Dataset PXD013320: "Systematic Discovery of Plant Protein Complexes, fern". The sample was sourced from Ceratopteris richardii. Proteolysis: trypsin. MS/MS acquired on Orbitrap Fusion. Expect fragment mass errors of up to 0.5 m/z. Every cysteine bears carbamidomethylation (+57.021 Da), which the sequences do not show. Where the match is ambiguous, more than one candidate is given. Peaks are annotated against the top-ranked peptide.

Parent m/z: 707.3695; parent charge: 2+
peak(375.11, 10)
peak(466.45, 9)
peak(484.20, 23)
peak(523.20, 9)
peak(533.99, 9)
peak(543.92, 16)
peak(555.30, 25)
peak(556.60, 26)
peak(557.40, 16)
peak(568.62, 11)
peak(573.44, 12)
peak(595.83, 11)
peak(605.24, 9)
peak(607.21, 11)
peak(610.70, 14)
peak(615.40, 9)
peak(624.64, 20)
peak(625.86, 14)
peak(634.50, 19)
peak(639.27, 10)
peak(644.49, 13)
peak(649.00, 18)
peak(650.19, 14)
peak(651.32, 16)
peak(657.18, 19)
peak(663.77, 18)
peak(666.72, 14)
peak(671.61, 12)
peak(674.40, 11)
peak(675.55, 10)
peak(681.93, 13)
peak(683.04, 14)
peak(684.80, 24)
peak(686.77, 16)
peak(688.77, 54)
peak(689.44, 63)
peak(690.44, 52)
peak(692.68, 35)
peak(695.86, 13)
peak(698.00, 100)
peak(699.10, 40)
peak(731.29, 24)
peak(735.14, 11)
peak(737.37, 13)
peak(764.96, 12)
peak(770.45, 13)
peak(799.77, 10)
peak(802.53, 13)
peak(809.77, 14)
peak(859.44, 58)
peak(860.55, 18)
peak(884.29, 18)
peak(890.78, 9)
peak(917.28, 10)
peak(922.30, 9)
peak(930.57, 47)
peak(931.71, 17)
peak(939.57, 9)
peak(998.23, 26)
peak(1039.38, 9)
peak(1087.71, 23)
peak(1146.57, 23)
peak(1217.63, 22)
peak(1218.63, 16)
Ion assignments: {"375.11": "y3", "573.44": "y5", "644.49": "y6", "731.29": "y7", "802.53": "y8", "859.44": "y9", "930.57": "y10", "1146.57": "y12", "1217.63": "y13", "484.20": "b5", "555.30": "b6", "770.45": "b9", "698.00": "prec-H2O 2+", "860.55": "y9 iso1", "931.71": "y10 iso1", "1218.63": "y13 iso1"}
Possible peptides:
- PVASEAGASAVVEAR	99%
Molecular formula: C59H100N18O22 | Theoretical neutral mass: 1412.7260 Da | Precursor mass error: -1.1 ppm | Backbone bonds with an ion: 9 of 14 | Source protein: ADP,ATP carrier protein (KP509_36G058500, A0A8T2QCV5) | Residues: 689-703 | Protein's organism: Ceratopteris richardii | Order not fixed by the main ion series: P1-V2, S4-E5, E13-R15